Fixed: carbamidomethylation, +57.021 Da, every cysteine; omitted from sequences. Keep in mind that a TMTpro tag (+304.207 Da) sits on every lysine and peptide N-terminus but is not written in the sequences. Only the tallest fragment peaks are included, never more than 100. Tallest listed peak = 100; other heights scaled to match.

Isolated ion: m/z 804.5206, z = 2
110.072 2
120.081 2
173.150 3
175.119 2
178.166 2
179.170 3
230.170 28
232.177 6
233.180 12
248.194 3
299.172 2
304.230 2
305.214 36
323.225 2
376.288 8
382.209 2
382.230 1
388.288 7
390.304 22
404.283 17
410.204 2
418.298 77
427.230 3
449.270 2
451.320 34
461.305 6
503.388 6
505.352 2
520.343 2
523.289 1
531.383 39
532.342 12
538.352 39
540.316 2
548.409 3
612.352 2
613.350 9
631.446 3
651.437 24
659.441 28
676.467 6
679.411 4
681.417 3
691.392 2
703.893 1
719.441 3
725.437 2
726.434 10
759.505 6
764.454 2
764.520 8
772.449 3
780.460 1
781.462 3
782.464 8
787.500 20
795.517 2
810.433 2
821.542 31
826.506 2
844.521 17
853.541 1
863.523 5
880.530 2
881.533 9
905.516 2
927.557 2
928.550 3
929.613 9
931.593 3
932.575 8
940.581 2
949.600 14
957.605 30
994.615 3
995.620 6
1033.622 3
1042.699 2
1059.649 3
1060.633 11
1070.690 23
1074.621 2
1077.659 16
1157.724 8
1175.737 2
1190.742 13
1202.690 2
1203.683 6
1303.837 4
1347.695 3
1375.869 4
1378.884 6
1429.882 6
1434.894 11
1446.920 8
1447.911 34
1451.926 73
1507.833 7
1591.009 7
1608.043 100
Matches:
  LIQQGLLSK	99%
Monoisotopic mass: 1607.0267 Da
Mass error: -0.0 ppm
Bonds covered: 8 of 8
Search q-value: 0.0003
Protein match: ATP-dependent RNA helicase SUPV3L1, mitochondrial (SUPV3L1, A0A9F2KWP5)
Location: 754-762
Order not shown by the fragments: none
Fragment matches: int(QGL) 299.172, cleaved tag 305.214, a1 390.304, b1 418.298, int(IQQG) 427.230, y1 451.320, a2 503.388, y2-H2O 520.343, b2 531.383, y2 538.352, a3 631.446, y3 651.437, b3 659.441, a4 759.505, y4 764.520, b4 787.500, p-H2O++ 795.517, y5 821.542, b5-H2O 826.506, b5 844.521, a6 929.613, y6-H2O 931.593, y6-NH3 932.575, b6-NH3 940.581, y6 949.600, b6 957.605, a7 1042.699, y7-H2O 1059.649, y7-NH3 1060.633, b7 1070.690, y7 1077.659, b8 1157.724, y8 1190.742, p 1608.043

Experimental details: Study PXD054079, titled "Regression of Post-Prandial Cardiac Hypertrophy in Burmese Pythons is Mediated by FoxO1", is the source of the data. The specimen is from Python bivittatus. Sample conditions: material: heart ventricle tissue; mixed: pooled feeding timepoints (TMT multiplex). Proteins were subjected to digestion with trypsin. Instrument for these spectra: Q Exactive HF-X. Processing: isotope clusters collapsed and converted to charge 1; other peaks left as measured.